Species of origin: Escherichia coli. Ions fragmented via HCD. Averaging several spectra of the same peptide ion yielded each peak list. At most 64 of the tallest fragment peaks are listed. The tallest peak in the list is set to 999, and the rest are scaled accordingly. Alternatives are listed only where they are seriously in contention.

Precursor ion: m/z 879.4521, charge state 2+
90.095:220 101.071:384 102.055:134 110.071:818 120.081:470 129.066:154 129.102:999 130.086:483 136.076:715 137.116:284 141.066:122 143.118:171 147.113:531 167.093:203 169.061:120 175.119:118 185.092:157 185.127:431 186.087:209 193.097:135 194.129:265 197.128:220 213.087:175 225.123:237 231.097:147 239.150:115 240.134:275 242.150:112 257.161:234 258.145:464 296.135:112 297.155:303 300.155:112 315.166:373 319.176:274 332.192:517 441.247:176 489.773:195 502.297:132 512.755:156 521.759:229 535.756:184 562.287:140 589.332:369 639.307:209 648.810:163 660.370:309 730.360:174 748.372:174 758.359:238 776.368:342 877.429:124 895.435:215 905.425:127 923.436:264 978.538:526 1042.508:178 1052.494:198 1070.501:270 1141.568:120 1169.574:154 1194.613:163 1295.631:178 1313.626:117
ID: ETITH[Carbamidomethyl]HFFVSGIGQK
Confidence in the match: 80%
Other candidates: ETITHH[Carbamidomethyl]FFVSGIGQK [15%]
These differ only in where the modification sits.
Fragment ions for the leading candidate: imm Q 101.071; a1 102.055; imm H 110.071; imm F 120.081; y1-18 129.102; y1-17 130.086; y1 147.113; internal GQ 186.087; b2-18 213.087; b2 231.097; y2-18 257.161; y2-17 258.145; internal TH[Carbamidomethyl] 296.135; y3-17 315.166; y3 332.192; y5 502.297; b8^2 535.756; y6 589.332; b5 639.307; a6 748.372; b6-18 758.359; b6 776.368; a7 895.435; b7-18 905.425; b7 923.436; a8 1042.508; b8-18 1052.494; b8 1070.501; a9 1141.568; b9 1169.574; b11 1313.626